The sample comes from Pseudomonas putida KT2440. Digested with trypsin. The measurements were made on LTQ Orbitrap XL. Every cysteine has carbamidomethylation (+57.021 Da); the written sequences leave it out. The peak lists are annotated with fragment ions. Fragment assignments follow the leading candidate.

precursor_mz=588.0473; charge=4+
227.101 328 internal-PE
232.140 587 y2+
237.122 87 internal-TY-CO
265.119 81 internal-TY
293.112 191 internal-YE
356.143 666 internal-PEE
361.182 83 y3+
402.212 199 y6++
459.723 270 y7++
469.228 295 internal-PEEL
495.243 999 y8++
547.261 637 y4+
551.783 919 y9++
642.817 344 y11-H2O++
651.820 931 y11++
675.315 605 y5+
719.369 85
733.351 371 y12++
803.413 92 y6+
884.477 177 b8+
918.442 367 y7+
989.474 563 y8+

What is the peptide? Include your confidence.
VKPEELSTYEALADKQWEGR
Confidence in the match: 99%

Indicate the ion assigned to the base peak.
m/z 495.243 is due to y8++, that is, the last 8 residues (ADKQWEGR), charge 2+.